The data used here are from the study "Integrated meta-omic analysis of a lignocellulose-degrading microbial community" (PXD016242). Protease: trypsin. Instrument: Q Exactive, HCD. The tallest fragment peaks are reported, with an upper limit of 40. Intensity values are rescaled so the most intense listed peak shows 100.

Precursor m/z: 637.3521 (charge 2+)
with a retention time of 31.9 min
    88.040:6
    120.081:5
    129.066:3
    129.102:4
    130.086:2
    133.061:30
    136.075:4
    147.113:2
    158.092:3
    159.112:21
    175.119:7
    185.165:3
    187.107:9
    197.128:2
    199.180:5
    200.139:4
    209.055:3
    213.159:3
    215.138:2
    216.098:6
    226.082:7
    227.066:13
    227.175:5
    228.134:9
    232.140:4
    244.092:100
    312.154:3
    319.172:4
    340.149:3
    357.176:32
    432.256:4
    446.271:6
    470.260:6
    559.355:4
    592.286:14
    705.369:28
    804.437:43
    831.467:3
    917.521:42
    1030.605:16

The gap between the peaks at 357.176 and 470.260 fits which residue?
Observed difference: 113.084. Matching residue: leucine or isoleucine (L/I). Residue mass: 113.084.

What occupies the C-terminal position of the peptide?
R (arginine).

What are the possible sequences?
DQIIVIC(cam)LSGR, 99%

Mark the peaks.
{"a1": 88.040, "y1-NH3": 158.092, "y1": 175.119, "int(IV-CO)": 185.165, "int(II-CO)": 199.180, "int(IV)": 213.159, "a2": 216.098, "b2-H2O": 226.082, "b2-NH3": 227.066, "int(II)": 227.175, "y2": 232.140, "b2": 244.092, "y3": 319.172, "b3-NH3": 340.149, "b3": 357.176, "y4": 432.256, "b4": 470.260, "y5": 592.286, "y6": 705.369, "y7": 804.437, "y8": 917.521, "y9": 1030.605}

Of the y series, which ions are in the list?
y1, y2, y3, y4, y5, y6, y7, y8 and y9.

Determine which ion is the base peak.
mz=244.092; ion=b2; description=the first 2 residues (DQ), charge 1+

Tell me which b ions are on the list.
b2, b3 and b4.

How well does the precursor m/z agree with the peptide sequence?
Calculated m/z: 637.3503; error: +2.9 ppm.